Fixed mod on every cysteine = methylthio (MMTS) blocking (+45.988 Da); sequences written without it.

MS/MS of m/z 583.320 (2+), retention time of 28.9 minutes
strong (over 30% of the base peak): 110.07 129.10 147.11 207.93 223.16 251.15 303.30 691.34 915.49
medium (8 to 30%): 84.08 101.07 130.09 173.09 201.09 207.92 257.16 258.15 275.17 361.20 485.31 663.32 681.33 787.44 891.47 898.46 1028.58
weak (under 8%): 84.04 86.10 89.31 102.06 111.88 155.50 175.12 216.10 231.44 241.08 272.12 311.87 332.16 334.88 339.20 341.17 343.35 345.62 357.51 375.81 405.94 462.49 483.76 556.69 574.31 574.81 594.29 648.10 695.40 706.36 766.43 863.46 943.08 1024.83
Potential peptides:
#1 HLQNTSPLQK (99%)
Monoisotopic mass: 1164.6251 Da | Matched intensity: 62% | Cleavages seen: 7 of 9 | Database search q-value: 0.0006 | From protein: Protein TASOR 2 (Tasor2, Q5DTT3) | Protein's organism: Mus musculus | Measured neutral mass: 1164.625 Da
Peak annotations: 84.04 = immonium Q-NH3 | 84.08 = immonium K-NH3 | 86.10 = immonium L/I | 101.07 = immonium Q | 110.07 = immonium H | 129.10 = y1-H2O | 130.09 = y1-NH3 | 147.11 = y1 | 216.10 = internal NT | 223.16 = a2 | 251.15 = b2 | 257.16 = y2-H2O | 258.15 = y2-NH3 | 275.17 = y2 | 332.16 = b6-H2O++ | 339.20 = internal PLQ | 341.17 = b6++ | 361.20 = b3-H2O | 485.31 = y4 | 574.31 = prec-H2O++ | 574.81 = prec-NH3++ | 594.29 = b5 | 663.32 = b6-H2O | 681.33 = b6 | 787.44 = y7 | 891.47 = b8 | 898.46 = y8-NH3 | 915.49 = y8 | 1028.58 = y9

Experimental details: Sample: Mus musculus. Experimental condition: strain: TSGFP trophoblast stem cell line; material: trophoblast stem cells; genotype: Tbl1x-3xFlag overexpression; treatment: PD0325901; dose: 3 µM; extract: anti-FLAG co-immunoprecipitation of nuclear extract, on-bead digest; method: Q Exactive HF. The digest was prepared with trypsin. Precursor fragmentation: HCD.